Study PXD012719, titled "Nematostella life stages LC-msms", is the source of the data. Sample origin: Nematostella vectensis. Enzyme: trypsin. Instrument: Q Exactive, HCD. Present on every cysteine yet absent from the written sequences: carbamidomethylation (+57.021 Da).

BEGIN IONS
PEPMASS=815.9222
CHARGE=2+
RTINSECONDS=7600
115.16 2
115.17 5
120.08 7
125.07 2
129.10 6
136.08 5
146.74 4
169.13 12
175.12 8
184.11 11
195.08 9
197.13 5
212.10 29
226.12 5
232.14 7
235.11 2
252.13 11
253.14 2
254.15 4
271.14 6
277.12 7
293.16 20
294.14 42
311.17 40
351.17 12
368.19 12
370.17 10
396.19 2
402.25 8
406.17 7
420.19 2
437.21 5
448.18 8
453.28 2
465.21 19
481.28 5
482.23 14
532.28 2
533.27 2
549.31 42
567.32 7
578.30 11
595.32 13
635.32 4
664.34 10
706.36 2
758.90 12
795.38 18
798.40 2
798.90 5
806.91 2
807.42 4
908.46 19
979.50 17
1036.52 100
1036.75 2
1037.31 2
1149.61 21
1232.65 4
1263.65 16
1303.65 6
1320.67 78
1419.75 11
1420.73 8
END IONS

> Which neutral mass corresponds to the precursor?
1629.830 Da [(m/z − 1.00728) × 2].

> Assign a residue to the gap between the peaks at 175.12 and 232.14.
They sit 57.02 apart, and that matches glycine (G) (residue mass 57.02).

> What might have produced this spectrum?
NPVGNIGALMDFGLGR [0.99]

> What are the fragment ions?
120.08 immonium F, 169.13 internal-PV-CO, 175.12 y1, 184.11 a2, 195.08 b2-NH3, 197.13 internal-PV, 212.10 b2, 232.14 y2, 254.15 internal-PVG, 271.14 internal-VGN, 293.16 b3-H2O, 294.14 b3-NH3, 311.17 b3, 351.17 b4-NH3, 368.19 b4, 402.25 y4, 465.21 b5-NH3, 481.28 internal-PVGNI, 482.23 b5, 532.28 y5-NH3, 549.31 y5, 567.32 a6, 578.30 b6-NH3, 595.32 b6, 635.32 b7-NH3, 664.34 y6, 758.90 y15++, 795.38 y7, 806.91 prec-H2O++, 807.42 prec-NH3++, 908.46 y8, 979.50 y9, 1036.52 y10, 1149.61 y11, 1263.65 y12, 1303.65 y13-NH3, 1320.67 y13

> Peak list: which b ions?
b2, b3, b4, b5 and b6.

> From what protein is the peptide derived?
Very long-chain specific acyl-CoA dehydrogenase, mitochondrial (NEMVEDRAFT_v1g226991, A7SA87), residues 419 to 434.

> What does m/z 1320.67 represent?
m/z 1320.67 is labelled y13, which refers to the last 13 residues (GNIGALMDFGLGR), charge 1+.

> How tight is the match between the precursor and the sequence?
By calculation the m/z is 815.9221, which means an error of +0.1 ppm.